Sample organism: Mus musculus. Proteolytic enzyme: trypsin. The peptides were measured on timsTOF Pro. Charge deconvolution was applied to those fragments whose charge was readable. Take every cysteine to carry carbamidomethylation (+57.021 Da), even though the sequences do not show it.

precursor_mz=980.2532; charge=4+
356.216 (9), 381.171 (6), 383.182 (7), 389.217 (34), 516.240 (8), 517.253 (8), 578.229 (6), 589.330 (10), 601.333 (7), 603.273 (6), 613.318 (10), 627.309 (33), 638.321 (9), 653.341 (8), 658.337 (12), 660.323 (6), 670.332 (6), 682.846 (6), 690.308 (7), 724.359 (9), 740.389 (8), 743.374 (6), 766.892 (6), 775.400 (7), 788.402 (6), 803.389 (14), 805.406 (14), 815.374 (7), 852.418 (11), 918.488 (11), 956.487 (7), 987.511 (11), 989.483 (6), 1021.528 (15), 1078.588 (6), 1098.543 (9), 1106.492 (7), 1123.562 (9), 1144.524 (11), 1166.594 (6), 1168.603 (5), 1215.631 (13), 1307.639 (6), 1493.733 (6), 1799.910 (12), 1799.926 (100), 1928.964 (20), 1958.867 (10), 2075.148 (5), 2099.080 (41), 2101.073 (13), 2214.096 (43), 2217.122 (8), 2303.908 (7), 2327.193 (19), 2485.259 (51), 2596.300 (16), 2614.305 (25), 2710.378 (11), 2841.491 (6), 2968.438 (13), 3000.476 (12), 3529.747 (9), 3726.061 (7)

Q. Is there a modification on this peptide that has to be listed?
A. No modification to report.

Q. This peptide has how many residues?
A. It has 35 residues.

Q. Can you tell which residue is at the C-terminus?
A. R = arginine.

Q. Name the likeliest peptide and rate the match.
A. FLQLSSELCLIEGTIDGLEPGLHGLHVHQYGDLTR - 99%

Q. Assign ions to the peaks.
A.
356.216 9 int. LIE
381.171 6 ?
383.182 7 ?
389.217 34 b3
516.240 8 ?
517.253 8 ?
578.229 6 ?
589.330 10 b5
601.333 7 ?
603.273 6 ?
613.318 10 y10++
627.309 33 ?
638.321 9 ?
653.341 8 ?
658.337 12 ?
660.323 6 ?
670.332 6 ?
682.846 6 ?
690.308 7 ?
724.359 9 y6
740.389 8 ?
743.374 6 ?
766.892 6 y13++
775.400 7 ?
788.402 6 ?
803.389 14 ?
805.406 14 b7
815.374 7 ?
852.418 11 y7
918.488 11 b8
956.487 7 y17-NH3++
987.511 11 ?
989.483 6 y8
1021.528 15 y18++
1078.588 6 ?
1098.543 9 y20-H2O++
1106.492 7 ?
1123.562 9 ?
1144.524 11 ?
1166.594 6 ?
1168.603 5 ?
1215.631 13 ?
1307.639 6 y24++
1493.733 6 ?
1799.910 12 ?
1799.926 100 y16
1928.964 20 y17
1958.867 10 ?
2075.148 5 ?
2099.080 41 y19
2101.073 13 b19-H2O
2214.096 43 y20
2217.122 8 ?
2303.908 7 ?
2327.193 19 y21
2485.259 51 y23
2596.300 16 y24-H2O
2614.305 25 y24
2710.378 11 y25-NH3
2841.491 6 ?
2968.438 13 ?
3000.476 12 y27
3529.747 9 b32
3726.061 7 ?

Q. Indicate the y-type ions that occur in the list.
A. y6, y7, y8, y10, y13, y16, y17, y18, y19, y20, y21, y23, y24 and y27.

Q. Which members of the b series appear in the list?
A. b3, b5, b7, b8 and b32.